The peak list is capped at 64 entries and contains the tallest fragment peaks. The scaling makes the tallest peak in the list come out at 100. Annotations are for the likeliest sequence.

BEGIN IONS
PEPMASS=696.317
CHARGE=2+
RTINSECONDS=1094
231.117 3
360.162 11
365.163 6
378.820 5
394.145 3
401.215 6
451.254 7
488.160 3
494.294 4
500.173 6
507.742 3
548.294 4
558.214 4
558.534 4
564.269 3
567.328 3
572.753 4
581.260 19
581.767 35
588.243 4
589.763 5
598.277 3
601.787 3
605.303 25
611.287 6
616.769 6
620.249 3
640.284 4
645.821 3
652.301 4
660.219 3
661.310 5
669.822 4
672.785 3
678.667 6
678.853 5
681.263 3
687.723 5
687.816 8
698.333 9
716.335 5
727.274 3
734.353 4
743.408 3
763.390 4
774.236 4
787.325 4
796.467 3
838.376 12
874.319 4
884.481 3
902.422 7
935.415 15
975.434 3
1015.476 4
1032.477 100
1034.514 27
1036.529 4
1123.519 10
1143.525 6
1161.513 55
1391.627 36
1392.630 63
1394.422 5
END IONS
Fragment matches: 401.215 = y3 +EPR, 605.303 = y5 +GF, 734.353 = y6 +E, 935.415 = y8 +SN, 1032.477 = y9 +P, 1161.513 = y10 +E, 581.260 = y10 2+, 231.117 = b2 +MV, 360.162 = b3 +E, 787.325 = b7, 716.335 = y6-H2O, 507.742 = y9-H2O 2+, 1143.525 = y10-H2O, 572.753 = y10-NH3 2+, 640.284 = b6-H2O, 687.816 = precursor-NH3 2+, 1391.627 = precursor
Putative peptide: MVEPSNEGFEPR (confidence 0.99)
Modified residues: none
Calculated monoisotopic mass: 1390.6187 Da
Bond coverage: 6 of 11
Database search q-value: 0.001
Measured neutral mass: 1390.619 Da

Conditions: Source organism: Phytophthora nicotianae. Sample details: material: zoospore cell body membrane fraction; time: zoospore stage; medium: V8 liquid medium, then 2% water agar for 7 days, zoospores released in water; extract: membrane-enriched (Mem-PER), SDS-PAGE gel band in-gel tryptic digest. Digestion: trypsin. Acquired on timsTOF Pro.